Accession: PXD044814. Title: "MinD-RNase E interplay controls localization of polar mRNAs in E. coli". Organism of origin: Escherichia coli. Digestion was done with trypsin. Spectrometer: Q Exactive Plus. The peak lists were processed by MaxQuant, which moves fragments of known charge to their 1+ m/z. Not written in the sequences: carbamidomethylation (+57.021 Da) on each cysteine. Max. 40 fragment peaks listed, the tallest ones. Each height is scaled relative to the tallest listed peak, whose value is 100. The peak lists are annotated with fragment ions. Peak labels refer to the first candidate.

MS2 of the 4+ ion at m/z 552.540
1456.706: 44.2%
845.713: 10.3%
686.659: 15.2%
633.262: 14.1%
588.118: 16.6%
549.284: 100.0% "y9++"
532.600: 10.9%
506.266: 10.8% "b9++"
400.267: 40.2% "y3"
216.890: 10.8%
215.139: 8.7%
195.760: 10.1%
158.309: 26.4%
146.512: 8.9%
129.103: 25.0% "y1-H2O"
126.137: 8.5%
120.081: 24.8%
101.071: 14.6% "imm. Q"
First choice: KLEQQQANAVPEEQVDPRK (prob. 60%)
Precursor neutral mass: 2206.131 Da